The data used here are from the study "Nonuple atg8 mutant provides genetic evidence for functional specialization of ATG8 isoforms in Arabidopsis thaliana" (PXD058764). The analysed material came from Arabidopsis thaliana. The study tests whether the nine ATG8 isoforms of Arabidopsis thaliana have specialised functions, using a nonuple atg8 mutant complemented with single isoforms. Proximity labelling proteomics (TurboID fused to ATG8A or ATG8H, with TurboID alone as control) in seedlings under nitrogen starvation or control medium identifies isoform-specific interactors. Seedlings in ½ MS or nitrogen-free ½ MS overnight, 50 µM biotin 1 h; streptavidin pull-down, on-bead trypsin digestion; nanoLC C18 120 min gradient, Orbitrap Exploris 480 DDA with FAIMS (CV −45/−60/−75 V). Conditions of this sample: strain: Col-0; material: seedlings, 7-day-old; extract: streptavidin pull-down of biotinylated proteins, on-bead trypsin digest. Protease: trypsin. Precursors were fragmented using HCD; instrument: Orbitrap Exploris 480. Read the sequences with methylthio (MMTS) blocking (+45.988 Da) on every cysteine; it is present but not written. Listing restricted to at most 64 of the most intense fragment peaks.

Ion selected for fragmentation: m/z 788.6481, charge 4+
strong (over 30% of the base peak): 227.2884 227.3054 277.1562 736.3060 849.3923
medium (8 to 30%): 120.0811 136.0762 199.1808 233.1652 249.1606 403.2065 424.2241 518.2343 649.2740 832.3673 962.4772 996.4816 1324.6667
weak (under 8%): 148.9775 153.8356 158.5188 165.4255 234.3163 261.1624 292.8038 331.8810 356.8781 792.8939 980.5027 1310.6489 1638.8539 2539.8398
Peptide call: YLFLTELSQVQTHISDTNVILSMDNNR 0.90
Chemical formula: C137H219N37O46S
Precursor error: -0.7 ppm
Cleavages seen: 8 of 26
Precursor neutral mass: 3150.563 Da
Labelled peaks: 403.2065 = y3 +NNR | 518.2343 = y4 +D | 649.2740 = y5 +M | 736.3060 = y6 +S | 849.3923 = y7 +L | 962.4772 = y8 +I | 277.1562 = b2 +YL | 424.2241 = b3 +F | 832.3673 = y7-NH3 | 249.1606 = a2 | 233.1652 = internal LF-CO | 261.1624 = internal LF | 120.0811 = immonium F | 136.0762 = immonium Y